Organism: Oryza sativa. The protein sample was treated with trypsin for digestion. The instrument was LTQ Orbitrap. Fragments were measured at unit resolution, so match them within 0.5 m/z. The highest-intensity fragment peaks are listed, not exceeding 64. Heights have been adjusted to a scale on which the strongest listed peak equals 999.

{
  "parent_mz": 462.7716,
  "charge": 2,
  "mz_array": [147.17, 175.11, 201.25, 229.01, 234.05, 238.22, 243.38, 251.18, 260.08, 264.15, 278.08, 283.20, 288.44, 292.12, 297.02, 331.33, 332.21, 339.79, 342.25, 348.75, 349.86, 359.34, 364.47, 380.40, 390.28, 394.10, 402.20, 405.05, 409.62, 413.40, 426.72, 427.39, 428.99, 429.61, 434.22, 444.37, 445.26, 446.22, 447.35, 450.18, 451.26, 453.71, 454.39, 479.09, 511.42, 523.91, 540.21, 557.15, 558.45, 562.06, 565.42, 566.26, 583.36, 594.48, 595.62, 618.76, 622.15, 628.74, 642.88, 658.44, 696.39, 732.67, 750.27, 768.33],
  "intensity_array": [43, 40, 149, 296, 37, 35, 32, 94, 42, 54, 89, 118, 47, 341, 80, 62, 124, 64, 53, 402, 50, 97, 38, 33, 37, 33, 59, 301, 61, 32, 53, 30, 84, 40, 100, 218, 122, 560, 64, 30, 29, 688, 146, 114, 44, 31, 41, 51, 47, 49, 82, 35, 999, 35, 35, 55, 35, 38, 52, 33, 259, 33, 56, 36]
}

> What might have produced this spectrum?
DLIHSALR
Estimated confidence: high, 99%
Competing matches: none

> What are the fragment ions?
  175.11 y1
  201.25 a2
  229.01 b2
  292.12 y5^2+
  348.75 y6^2+
  359.34 y3
  405.05 y7^2+
  446.22 y4
  447.35 y4 iso1
  453.71 precursor-H2O^2+
  479.09 b4
  565.42 y5-H2O
  583.36 y5
  696.39 y6
  750.27 b7

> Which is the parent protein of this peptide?
Os02g0123500 protein (Os02g0123500, A0A0P0VED3), residues 94 to 101 (not unique: other genes encoding it, 1).

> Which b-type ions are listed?
b2, b4 and b7.

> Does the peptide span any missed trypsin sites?
No missed cleavages.